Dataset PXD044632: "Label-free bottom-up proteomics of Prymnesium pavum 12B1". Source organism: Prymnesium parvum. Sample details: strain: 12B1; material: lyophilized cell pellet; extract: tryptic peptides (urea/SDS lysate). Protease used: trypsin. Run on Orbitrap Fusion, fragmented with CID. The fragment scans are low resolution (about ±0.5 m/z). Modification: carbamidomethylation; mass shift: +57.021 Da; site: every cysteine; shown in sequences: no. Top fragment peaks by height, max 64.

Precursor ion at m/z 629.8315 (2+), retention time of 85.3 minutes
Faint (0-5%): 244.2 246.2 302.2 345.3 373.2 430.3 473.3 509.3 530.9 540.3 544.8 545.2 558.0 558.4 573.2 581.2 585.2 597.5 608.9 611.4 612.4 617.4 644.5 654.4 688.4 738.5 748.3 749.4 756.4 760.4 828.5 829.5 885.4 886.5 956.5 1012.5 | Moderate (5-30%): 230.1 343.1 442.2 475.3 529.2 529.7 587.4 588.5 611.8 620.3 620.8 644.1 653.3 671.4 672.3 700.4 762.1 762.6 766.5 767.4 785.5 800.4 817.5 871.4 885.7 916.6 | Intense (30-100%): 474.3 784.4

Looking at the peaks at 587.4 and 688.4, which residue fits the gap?
It works out to 101.0, which fits threonine (T) (residue mass 101.0).

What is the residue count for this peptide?
11 residues in total.

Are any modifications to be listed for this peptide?
No reportable modification.

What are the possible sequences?
DNLVETIEVAR
Match confidence: 99%
Could also be: nothing close

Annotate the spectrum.
mz,ion
246.2,y2
345.3,y3
474.3,y4
587.4,y5
688.4,y6
817.5,y7
916.6,y8
230.1,b2
343.1,b3
442.2,b4
785.5,b7
671.4,y6-NH3
800.4,y7-NH3
1012.5,y9-NH3
620.8,precursor-H2O 2+
475.3,y4 isotope
588.5,y5 isotope

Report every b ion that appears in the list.
b2, b3, b4 and b7.

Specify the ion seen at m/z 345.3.
What appears at m/z 345.3 is y3, namely the last 3 residues (VAR), charge 1+.